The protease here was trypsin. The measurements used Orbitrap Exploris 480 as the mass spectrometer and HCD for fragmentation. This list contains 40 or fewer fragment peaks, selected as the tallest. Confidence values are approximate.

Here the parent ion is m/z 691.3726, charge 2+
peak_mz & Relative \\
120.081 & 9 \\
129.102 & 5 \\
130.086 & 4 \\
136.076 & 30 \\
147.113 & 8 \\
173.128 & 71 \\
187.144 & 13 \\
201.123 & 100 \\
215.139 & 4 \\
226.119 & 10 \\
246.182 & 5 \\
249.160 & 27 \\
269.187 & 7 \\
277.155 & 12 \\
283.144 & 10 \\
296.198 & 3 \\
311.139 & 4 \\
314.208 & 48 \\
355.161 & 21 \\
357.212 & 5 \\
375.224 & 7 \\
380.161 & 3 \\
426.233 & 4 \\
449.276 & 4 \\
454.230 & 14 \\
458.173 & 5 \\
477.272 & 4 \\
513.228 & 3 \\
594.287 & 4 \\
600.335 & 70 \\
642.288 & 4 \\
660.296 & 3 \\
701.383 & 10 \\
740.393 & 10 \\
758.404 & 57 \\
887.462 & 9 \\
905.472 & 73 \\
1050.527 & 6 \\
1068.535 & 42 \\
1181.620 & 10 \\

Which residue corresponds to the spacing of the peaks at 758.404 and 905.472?
Gap 147.068: phenylalanine (F), residue mass 147.068.

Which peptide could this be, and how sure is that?
SLLYFGTPQEVK
Match confidence: confident, 99%
Could also be: nothing close

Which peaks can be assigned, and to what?
147.11: y1, 246.18: y2, 375.22: y3, 600.34: y5, 701.38: y6, 758.40: y7, 905.47: y8, 1068.54: y9, 1181.62: y10, 201.12: b2, 314.21: b3, 477.27: b4, 129.10: y1-H2O, 130.09: y1-NH3, 357.21: y3-H2O, 740.39: y7-H2O, 887.46: y8-H2O, 1050.53: y9-H2O, 296.20: b3-H2O, 173.13: a2, 449.28: a4, 226.12: internal PQ, 249.16: internal LY-CO, 277.16: internal LY, 283.14: internal YF-CO, 311.14: internal YF, 355.16: internal PQE, 454.23: internal PQEV, 120.08: imm(F), 136.08: imm(Y)